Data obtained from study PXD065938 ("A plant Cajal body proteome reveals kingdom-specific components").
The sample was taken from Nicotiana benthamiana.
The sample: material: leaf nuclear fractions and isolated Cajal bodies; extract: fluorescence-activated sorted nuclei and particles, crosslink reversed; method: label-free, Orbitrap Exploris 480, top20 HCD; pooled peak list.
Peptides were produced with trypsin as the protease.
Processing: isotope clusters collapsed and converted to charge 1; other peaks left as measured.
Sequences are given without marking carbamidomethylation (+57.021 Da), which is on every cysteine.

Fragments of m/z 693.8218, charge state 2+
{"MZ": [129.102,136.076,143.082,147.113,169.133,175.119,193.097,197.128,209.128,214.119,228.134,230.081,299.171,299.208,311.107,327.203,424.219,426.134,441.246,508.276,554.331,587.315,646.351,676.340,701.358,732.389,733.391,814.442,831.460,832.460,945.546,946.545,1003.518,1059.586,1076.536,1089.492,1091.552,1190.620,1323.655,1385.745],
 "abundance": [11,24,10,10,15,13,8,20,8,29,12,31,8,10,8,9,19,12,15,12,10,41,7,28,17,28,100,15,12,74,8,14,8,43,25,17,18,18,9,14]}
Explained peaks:
  129.102 y1-H2O
  136.076 imm Y
  147.113 y1
  311.107 b2
  426.134 b3
  587.315 y6
  701.358 y7
  814.442 y8
  1076.536 y10
Ranked matches:
1. YM[+15.9949]DFLNPGSQAK (0.99)
Modifications: oxidation on M2; Chemical formula: C61H91N15O20S; Calculated monoisotopic mass: 1385.6286 Da; Bonds covered: 6 of 11; Precursor neutral mass: 1385.629 Da